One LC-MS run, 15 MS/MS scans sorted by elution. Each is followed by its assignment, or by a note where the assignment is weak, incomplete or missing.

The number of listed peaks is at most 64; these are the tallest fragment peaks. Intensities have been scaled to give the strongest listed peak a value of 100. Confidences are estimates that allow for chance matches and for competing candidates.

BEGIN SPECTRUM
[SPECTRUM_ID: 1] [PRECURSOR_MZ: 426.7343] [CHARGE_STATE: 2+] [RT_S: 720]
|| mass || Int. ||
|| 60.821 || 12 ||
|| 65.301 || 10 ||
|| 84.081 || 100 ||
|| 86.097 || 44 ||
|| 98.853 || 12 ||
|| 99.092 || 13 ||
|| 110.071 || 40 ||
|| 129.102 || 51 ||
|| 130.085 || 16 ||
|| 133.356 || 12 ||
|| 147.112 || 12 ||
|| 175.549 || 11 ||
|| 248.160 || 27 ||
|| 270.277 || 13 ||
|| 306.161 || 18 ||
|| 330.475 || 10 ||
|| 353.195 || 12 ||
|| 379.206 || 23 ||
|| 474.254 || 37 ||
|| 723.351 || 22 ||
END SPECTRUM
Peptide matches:
1. AGIHPETK - 0.80
Observed mass: 851.454 Da
Peak assignments:
- 147.112: y1
- 248.160: y2
- 474.254: y4
- 306.161: y5++
- 379.206: b4
- 129.102: y1-H2O
- 130.085: y1-NH3
- 84.081: K-NH3 immonium
- 86.097: L/I immonium
- 110.071: H immonium

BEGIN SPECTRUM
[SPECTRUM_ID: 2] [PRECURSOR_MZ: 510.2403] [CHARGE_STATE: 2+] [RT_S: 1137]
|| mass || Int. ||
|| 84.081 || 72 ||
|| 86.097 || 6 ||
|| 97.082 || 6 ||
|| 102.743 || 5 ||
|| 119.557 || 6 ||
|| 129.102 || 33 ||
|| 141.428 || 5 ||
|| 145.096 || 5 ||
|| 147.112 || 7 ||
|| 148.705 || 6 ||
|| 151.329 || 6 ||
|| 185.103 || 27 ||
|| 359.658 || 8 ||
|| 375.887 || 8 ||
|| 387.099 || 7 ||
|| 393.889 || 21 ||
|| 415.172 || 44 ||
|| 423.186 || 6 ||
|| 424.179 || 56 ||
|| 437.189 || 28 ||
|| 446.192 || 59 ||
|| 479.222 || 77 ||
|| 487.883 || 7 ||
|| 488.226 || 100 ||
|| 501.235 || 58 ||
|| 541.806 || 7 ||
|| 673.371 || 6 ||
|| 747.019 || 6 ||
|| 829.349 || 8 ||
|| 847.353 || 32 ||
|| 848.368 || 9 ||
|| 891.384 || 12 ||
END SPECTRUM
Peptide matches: no peptide assigned
Observed mass: 1018.466 Da

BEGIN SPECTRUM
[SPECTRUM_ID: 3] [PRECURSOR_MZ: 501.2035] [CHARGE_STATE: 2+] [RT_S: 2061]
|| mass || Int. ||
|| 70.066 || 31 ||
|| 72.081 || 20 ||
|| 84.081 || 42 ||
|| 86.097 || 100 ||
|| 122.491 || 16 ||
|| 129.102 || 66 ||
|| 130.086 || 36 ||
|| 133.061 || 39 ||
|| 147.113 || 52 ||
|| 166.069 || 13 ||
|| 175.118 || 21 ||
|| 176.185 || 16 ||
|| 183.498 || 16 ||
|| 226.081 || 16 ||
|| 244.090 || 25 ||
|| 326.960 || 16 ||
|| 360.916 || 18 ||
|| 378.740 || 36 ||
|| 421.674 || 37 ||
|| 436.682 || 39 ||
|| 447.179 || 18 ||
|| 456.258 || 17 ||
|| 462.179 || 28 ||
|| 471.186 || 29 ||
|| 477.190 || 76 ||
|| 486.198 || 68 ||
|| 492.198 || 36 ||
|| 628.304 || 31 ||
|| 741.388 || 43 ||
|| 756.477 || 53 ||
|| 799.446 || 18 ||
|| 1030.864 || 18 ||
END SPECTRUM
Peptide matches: unknown
Observed mass: 1000.392 Da

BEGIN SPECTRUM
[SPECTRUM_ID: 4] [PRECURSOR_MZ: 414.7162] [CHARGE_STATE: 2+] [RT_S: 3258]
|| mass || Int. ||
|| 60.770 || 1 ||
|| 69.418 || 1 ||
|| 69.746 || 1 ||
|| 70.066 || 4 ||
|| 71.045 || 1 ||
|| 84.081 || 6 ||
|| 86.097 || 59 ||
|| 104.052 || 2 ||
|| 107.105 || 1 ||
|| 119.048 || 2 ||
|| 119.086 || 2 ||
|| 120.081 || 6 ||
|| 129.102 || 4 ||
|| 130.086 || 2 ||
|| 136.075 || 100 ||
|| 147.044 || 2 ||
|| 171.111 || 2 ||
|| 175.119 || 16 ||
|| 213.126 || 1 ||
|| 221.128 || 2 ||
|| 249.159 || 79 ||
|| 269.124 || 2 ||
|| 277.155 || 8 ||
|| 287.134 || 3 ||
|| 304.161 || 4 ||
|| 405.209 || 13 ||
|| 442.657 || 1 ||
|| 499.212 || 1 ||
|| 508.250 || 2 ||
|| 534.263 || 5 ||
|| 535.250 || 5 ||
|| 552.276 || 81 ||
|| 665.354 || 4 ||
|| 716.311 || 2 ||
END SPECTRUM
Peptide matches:
1. YGGEKFK - 0.40
Observed mass: 827.418 Da
Peak assignments:
- 665.354: y6
- 535.250: b5
- 129.102: y1-H2O
- 130.086: y1-NH3
- 277.155: y2-NH3
- 84.081: K-NH3 immonium
- 120.081: F immonium
- 136.075: Y immonium

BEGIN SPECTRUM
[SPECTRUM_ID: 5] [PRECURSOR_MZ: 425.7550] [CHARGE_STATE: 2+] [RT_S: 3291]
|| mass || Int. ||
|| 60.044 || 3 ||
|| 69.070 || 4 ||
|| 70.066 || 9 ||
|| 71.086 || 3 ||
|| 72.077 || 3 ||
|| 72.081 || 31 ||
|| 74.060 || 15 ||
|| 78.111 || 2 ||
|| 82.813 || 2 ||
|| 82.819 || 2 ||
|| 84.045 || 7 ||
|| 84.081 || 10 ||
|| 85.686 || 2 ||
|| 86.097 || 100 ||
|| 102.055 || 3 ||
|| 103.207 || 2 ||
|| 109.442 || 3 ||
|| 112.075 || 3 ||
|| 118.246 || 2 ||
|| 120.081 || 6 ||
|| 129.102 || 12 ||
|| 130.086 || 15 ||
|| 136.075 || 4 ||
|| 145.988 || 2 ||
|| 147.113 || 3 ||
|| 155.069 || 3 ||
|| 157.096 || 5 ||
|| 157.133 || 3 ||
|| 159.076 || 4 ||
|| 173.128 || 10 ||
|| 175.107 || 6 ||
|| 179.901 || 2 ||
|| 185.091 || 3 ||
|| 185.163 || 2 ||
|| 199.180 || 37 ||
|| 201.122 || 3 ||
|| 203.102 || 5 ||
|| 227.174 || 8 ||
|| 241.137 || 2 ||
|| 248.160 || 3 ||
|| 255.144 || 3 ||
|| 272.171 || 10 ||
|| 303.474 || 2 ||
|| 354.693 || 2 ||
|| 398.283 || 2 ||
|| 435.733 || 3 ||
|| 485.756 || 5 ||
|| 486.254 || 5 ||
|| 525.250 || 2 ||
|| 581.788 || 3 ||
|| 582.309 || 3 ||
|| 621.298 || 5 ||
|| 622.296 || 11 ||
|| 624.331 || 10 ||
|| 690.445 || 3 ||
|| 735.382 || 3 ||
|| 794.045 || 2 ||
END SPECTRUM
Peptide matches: no peptide assigned
Observed mass: 849.495 Da

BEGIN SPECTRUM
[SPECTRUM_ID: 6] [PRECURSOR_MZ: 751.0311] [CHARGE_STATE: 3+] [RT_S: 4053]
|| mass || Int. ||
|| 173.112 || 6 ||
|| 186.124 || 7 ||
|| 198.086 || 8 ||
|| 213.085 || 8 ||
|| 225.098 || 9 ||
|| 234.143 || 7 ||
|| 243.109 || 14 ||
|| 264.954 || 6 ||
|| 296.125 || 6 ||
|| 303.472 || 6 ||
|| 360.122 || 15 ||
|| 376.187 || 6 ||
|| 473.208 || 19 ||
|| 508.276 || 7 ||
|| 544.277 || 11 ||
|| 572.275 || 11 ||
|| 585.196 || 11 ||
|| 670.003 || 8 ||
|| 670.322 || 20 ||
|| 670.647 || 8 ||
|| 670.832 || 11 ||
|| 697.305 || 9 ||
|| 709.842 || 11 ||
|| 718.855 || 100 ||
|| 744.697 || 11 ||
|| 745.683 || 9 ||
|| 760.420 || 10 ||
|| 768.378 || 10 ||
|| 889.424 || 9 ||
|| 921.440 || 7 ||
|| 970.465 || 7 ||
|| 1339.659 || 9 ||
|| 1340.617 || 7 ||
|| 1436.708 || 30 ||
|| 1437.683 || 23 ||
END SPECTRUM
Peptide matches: unknown
Observed mass: 2250.071 Da

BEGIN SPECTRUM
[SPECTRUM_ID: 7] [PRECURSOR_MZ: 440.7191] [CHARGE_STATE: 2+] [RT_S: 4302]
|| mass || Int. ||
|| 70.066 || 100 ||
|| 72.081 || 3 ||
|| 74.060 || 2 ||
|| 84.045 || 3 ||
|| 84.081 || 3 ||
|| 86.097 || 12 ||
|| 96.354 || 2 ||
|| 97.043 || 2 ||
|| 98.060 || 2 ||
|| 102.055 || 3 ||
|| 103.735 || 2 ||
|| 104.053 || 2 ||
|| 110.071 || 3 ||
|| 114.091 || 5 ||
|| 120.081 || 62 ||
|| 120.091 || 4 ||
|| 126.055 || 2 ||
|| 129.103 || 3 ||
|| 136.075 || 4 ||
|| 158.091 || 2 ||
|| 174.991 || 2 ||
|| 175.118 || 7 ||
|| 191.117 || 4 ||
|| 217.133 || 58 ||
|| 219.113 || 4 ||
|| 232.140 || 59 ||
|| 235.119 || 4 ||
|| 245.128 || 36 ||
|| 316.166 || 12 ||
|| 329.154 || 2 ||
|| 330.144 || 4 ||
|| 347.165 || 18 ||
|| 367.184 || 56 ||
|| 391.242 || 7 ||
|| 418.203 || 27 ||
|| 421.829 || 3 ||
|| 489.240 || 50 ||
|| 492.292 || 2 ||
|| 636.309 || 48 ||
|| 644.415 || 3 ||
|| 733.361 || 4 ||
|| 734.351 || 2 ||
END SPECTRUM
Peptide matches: unidentified
Observed mass: 879.424 Da

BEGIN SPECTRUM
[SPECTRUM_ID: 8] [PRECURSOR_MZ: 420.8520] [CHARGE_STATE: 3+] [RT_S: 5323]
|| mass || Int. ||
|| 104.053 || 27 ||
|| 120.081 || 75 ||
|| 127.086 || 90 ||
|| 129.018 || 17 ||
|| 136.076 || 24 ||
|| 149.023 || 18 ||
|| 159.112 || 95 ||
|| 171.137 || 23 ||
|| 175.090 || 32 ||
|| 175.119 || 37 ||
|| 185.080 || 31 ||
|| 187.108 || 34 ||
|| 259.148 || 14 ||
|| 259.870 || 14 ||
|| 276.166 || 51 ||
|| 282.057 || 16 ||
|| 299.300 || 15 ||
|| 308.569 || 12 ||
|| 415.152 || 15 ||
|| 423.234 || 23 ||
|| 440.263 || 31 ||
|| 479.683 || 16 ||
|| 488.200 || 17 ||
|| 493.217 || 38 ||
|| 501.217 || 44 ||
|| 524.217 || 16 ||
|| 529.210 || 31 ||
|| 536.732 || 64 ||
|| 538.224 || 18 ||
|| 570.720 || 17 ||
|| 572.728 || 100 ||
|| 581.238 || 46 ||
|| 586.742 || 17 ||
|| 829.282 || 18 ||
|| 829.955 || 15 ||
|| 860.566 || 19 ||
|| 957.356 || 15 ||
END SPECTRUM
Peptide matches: unidentified
Observed mass: 1259.534 Da

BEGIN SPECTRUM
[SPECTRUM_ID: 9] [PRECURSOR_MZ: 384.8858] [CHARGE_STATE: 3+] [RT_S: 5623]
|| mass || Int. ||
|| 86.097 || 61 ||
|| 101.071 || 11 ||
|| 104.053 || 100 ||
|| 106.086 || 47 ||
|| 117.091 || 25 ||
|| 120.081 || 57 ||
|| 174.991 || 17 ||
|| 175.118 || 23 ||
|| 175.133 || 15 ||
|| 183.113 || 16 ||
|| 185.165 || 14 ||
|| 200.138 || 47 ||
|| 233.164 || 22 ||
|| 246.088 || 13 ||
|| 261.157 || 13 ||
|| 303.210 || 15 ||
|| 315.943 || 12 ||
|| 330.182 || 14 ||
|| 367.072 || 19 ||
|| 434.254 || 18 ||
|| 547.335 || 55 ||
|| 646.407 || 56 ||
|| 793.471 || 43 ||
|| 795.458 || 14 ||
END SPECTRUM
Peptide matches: unidentified
Observed mass: 1151.636 Da

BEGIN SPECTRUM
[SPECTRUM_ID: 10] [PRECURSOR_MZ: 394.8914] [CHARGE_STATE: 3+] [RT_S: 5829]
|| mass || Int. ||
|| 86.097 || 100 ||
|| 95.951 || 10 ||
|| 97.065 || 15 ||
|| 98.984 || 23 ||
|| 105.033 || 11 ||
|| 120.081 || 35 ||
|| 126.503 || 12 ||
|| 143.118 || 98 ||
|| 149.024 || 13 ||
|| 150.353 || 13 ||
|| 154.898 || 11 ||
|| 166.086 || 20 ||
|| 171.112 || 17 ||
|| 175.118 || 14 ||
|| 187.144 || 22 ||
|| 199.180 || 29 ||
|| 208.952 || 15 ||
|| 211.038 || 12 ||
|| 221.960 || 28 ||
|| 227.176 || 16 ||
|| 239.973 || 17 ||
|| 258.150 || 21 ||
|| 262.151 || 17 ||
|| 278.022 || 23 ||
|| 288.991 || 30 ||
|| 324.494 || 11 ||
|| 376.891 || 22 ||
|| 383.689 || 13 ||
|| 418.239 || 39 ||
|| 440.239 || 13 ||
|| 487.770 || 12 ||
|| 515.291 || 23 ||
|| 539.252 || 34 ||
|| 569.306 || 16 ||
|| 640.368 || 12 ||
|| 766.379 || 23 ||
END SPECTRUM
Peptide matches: no peptide assigned
Observed mass: 1181.652 Da

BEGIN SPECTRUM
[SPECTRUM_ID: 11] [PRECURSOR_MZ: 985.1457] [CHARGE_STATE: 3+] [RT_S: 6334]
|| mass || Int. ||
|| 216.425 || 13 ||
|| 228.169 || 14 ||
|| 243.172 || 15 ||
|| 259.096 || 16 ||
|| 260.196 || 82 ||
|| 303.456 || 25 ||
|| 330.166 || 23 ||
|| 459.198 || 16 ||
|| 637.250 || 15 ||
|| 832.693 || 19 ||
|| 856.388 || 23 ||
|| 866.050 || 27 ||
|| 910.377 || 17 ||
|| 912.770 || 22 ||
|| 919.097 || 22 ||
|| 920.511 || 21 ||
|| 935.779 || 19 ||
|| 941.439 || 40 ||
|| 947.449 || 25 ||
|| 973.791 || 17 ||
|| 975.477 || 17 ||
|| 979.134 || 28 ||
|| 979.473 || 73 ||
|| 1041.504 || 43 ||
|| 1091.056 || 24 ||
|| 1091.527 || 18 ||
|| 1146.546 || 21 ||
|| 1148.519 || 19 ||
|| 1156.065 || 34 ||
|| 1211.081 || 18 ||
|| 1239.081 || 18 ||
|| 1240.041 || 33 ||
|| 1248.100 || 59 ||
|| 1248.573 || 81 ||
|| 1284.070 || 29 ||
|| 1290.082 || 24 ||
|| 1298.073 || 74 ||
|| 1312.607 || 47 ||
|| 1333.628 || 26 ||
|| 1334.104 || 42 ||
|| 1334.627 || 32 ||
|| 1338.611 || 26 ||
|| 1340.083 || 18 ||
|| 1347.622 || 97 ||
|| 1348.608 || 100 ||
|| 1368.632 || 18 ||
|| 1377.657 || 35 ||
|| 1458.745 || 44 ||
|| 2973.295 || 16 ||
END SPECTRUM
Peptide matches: no peptide assigned
Observed mass: 2952.415 Da

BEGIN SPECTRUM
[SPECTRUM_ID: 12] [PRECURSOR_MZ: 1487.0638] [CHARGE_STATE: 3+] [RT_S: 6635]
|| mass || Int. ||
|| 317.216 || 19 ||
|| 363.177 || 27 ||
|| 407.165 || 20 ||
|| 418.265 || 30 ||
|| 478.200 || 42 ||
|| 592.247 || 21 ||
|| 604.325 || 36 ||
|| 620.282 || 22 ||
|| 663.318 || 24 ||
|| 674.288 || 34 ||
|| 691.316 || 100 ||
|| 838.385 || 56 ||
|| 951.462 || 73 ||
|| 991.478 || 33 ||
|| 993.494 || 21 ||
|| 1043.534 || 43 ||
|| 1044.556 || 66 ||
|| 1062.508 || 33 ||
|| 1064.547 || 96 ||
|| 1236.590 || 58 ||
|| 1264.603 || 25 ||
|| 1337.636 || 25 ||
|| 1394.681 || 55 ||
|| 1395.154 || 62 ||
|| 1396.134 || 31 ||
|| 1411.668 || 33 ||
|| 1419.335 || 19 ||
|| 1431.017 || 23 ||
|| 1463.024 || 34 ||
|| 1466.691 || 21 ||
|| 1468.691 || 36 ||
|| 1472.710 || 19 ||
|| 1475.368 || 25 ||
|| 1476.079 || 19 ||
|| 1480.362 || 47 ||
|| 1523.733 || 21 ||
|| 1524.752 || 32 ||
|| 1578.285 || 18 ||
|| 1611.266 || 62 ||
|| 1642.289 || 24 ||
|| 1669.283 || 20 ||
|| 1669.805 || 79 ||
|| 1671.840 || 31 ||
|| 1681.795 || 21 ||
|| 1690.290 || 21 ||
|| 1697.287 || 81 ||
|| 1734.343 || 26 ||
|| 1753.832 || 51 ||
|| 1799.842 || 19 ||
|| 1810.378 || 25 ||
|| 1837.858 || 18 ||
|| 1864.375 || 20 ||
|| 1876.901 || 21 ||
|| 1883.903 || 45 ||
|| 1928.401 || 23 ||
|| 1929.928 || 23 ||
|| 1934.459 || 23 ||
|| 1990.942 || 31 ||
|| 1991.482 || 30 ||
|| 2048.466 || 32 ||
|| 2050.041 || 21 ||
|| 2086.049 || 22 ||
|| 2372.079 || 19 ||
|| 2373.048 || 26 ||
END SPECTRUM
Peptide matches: unknown
Observed mass: 4458.170 Da

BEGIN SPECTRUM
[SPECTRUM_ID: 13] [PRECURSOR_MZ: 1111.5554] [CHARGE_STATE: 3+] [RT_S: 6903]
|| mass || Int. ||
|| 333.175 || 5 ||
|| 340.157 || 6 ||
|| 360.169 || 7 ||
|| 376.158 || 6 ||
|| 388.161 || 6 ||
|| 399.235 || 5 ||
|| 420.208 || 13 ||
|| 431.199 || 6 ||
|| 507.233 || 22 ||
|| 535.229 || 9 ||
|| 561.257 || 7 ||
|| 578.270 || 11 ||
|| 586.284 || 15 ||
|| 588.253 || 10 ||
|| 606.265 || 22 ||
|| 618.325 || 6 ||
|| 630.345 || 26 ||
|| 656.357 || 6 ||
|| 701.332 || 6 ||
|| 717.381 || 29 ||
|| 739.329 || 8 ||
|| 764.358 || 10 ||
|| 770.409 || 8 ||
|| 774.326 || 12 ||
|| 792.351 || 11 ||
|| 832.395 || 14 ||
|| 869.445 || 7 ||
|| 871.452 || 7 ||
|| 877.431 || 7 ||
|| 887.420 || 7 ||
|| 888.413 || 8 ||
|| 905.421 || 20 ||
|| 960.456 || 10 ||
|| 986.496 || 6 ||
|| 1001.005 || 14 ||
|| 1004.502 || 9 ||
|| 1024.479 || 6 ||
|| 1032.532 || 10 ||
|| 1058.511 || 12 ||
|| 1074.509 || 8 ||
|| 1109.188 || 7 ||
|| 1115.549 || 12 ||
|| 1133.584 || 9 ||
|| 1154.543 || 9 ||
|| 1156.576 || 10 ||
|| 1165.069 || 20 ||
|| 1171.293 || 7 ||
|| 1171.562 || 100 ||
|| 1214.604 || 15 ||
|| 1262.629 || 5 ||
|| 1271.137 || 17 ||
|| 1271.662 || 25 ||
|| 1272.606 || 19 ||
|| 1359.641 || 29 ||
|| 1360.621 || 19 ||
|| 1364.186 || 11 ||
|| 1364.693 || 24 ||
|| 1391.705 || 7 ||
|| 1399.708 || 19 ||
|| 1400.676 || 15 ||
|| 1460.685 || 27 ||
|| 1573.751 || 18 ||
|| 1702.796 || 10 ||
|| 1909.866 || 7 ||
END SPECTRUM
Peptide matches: unassigned
Observed mass: 3331.644 Da

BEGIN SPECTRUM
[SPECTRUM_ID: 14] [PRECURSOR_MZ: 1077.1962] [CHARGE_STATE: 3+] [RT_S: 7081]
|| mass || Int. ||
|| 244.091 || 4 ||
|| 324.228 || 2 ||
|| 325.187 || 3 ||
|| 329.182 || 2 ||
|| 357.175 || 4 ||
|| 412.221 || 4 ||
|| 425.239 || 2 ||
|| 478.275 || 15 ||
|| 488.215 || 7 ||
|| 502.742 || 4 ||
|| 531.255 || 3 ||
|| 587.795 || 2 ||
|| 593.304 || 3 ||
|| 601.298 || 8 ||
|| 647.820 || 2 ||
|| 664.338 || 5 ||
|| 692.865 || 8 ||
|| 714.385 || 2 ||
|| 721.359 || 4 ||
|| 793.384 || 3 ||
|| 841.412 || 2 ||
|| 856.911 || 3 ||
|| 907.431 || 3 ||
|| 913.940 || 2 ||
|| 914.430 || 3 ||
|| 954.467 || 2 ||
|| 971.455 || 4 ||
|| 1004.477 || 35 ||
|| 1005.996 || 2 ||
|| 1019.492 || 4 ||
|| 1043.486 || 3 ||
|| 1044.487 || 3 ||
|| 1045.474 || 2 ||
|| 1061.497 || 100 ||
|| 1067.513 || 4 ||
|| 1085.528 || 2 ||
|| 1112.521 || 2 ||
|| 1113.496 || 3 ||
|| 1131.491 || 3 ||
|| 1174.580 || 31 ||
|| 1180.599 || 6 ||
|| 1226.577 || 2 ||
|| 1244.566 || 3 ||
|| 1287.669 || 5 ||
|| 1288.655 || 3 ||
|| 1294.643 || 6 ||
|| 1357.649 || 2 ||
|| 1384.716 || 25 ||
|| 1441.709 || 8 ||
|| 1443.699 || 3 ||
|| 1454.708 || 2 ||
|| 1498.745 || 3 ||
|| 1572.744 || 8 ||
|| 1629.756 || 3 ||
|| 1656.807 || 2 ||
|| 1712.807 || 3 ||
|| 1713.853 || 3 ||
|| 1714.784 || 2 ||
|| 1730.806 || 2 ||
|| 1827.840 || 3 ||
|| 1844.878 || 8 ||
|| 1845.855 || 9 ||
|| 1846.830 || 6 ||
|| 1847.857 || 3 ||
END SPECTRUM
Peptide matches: none found
Observed mass: 3228.567 Da
Part of the spectrum fits: AGDLMIITDHINFMGTNPLIGPNEADFGVR, 3+, precursor 1076.87. Ions: b3 244.091, b4 357.175, y4 478.275, b5 488.215, y5 593.304, b6 601.298, y6 664.338, b7 714.385, y7 793.384, y8 907.431, y9 1004.477, y10 1061.497, b10 1067.513, y11 1174.580, b11 1180.599, y12 1287.669, b12 1294.643, y13 1384.716, b13 1441.709, b17 1844.878

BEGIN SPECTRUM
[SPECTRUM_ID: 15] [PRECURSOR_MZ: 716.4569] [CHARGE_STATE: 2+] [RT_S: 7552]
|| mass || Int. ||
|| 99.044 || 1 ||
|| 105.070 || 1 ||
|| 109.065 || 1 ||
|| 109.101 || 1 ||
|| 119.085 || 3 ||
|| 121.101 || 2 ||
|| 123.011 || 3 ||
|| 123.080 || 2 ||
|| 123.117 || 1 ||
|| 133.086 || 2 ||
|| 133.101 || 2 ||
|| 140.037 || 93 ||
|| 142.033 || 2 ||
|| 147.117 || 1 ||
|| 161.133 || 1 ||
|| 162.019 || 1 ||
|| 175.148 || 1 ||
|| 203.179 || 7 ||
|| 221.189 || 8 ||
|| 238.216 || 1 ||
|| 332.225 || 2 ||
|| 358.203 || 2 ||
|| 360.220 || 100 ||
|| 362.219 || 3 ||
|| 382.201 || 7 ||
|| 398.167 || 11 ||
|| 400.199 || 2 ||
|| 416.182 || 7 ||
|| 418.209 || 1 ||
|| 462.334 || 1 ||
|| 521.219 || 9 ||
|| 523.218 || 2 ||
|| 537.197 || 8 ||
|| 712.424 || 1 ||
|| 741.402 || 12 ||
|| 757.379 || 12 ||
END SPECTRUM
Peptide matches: unknown
Observed mass: 1430.899 Da

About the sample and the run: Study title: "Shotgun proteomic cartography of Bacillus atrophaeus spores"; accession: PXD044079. organism=Bacillus atrophaeus ATCC 9372. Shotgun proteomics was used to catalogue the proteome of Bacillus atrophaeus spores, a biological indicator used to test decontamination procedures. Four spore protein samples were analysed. Sample conditions: strain: ATCC 9372; material: spores; extract: SDS-PAGE single band, trypsin digest. The proteins had been digested by trypsin. Note that the instrument was Q Exactive HF.